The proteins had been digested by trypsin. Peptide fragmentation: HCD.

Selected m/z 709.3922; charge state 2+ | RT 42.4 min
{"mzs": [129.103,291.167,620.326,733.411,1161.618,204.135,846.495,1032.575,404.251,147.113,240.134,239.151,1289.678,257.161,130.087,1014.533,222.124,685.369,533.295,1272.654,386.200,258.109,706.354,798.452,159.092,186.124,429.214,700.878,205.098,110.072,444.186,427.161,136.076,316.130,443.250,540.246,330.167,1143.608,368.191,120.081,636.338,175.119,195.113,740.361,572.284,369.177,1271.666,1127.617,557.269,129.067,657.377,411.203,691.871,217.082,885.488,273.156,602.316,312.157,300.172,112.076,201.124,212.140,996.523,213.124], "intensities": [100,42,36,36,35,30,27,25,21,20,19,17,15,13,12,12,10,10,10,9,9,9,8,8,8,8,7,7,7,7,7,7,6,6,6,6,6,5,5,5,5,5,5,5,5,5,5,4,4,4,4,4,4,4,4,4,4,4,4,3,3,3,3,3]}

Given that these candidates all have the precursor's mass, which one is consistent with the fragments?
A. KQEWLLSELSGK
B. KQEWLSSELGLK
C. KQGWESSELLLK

Best fit: A

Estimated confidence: 90%
Annotation: 129.103 y1-H2O | 130.087 y1-NH3 | 147.113 y1 | 159.092 immonium W | 186.124 y2-H2O | 201.124 internal LS | 204.135 y2 | 217.082 internal SE | 239.151 b2-H2O | 240.134 b2-NH3 | 257.161 b2 | 258.109 internal QE | 273.156 y3-H2O | 291.167 y3 | 300.172 internal WL | 312.157 internal LSE-H2O | 316.130 internal EW | 330.167 internal LSE | 368.191 b3-H2O | 369.177 b3-NH3 | 404.251 y4 | 411.203 internal EWL-H2O | 429.214 internal EWL | 443.250 b7^2 | 444.186 internal QEW | 533.295 y5 | 572.284 b4 | 602.316 y6-H2O | 620.326 y6 | 636.338 b11^2 | 657.377 a5 | 685.369 b5 | 700.878 precursor-NH3^2 | 733.411 y7 | 798.452 b6 | 846.495 y8 | 885.488 b7 | 996.523 b8-H2O | 1014.533 b8 | 1032.575 y9 | 1127.617 b9 | 1143.608 y10-H2O | 1161.618 y10 | 1271.666 b11 | 1272.654 y11-NH3 | 1289.678 y11